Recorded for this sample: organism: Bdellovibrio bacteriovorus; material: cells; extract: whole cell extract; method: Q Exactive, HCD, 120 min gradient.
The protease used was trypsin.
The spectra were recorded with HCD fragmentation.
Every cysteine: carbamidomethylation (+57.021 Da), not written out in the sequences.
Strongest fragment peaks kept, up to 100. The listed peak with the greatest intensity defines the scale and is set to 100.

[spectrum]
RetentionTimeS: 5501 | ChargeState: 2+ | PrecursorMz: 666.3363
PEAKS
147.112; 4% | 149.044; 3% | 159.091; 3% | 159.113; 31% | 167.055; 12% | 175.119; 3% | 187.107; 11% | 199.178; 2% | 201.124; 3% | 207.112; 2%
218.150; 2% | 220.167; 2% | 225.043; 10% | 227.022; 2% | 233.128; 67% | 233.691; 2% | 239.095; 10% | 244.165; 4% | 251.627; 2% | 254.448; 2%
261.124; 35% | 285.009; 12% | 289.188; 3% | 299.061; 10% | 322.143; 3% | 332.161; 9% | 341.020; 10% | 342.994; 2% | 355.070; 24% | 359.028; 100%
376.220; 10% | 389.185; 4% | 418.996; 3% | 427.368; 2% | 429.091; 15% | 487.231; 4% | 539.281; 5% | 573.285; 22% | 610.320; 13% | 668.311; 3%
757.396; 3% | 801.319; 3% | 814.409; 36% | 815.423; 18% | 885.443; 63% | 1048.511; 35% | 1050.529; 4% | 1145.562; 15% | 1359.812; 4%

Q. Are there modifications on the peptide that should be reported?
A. Nope.

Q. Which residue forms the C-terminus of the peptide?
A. The residue is lysine (K).

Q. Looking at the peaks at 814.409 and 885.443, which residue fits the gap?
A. The distance between the peaks is 71.034, which fits the residue mass of alanine (A), 71.037.

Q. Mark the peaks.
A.
147.112  y1
218.150  y2
289.188  y3
376.220  y4
539.281  y5
610.320  y6
814.409  y8
885.443  y9
1048.511  y10
1145.562  y11
573.285  y11^2+
187.107  b2
201.124  y2-17
159.113  a2
332.161  int(PYA)

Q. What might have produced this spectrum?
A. SVPYAGFAYSAAK (confident, 99%)